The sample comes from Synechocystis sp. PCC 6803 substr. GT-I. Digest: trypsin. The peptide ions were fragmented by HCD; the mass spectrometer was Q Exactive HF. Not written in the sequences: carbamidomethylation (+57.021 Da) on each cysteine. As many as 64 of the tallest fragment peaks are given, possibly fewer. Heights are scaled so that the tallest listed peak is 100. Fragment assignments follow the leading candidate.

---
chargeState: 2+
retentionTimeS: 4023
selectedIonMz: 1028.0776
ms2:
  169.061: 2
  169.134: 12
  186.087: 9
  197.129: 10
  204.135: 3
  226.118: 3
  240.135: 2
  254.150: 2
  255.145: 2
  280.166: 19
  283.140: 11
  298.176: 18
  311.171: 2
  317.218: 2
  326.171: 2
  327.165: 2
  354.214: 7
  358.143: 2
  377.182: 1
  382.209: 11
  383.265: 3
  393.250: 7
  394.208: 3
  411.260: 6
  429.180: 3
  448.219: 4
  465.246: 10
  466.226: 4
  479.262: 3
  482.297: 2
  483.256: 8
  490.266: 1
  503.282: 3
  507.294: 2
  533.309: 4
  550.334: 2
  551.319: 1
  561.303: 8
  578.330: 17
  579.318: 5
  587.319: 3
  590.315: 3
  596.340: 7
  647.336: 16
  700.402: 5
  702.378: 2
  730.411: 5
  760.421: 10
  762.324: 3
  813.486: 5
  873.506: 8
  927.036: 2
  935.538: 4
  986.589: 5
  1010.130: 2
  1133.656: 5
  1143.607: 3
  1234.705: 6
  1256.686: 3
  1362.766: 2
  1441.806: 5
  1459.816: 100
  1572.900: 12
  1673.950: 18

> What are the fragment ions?
1459.82 [y14]; 280.17 [internal PVT-18]; 1673.95 [y16]; 298.18 [internal PVT]; 578.33 [b6-18]; 647.34 [y7]; 169.13 [internal PV-28]; 1572.90 [y15]; 283.14 [b3]; 382.21 [b4]; 760.42 [y8]; 465.25 [b5-18]; 197.13 [internal PV]; 186.09 [b2]; 483.26 [b5]; 873.51 [y9]; 596.34 [b6]; 354.21 [a4]; 1234.71 [y12]; 411.26 [internal PVTL]; 986.59 [y10]; 1133.66 [y11]; 730.41 [y14^2]; 700.40 [internal PQTFLL]; 1441.81 [y14-18]; 579.32 [b6-17]; 935.54 [y18^2]; 466.23 [b5-17]; 590.32 [y6]; 587.32 [internal PQTFL]; 204.14 [y2]; 503.28 [y5]; 226.12 [internal PQ]; 317.22 [y3]; 1362.77 [y13]; 311.17 [internal NPV]; 327.17 [internal PQT]; 255.15 [a3]; 169.06 [b2-17]; 377.18 [internal QTF]; 490.27 [internal QTFL]

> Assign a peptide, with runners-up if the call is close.
ANPVTLPQTFLLLGSGELGK [99%]

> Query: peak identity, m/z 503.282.
m/z: 503.282 | Ion: y5 | Description: the last 5 residues (GELGK), charge 1+

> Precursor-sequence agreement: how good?
Theory gives m/z 1028.0779; the error is then -0.3 ppm.

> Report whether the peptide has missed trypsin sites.
No missed cleavages.